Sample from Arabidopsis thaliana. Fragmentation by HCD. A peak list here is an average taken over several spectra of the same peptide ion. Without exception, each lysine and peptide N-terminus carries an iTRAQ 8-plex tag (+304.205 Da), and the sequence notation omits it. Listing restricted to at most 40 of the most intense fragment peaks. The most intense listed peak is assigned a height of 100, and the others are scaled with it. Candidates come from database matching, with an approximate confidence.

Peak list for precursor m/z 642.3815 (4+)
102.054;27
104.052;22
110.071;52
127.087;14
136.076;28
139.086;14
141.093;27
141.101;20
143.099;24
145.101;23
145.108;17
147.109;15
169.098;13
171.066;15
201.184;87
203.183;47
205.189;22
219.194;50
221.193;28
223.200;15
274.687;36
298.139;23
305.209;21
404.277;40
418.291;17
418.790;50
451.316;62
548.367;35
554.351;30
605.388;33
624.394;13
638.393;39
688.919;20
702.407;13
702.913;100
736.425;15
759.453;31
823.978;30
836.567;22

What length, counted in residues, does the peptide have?
Residue count: 16.

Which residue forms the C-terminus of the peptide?
Lysine, i.e. K.

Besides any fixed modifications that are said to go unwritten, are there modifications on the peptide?
Nope.

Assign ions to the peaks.
imm(E): 102.054
imm(M): 104.052
PA-CO internal: 141.101
PA internal: 169.098
y2++: 274.687
PAE internal: 298.139
tag ion: 305.209
b1: 404.277
b2++: 418.790
y1: 451.316
y2: 548.367
b5++: 554.351
y3: 605.388
b7++: 638.393
b8++: 702.913
y4: 736.425
b9++: 759.453
b10++: 823.978
b2: 836.567

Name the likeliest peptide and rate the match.
VKPSSPAELEALMGPK [very strong]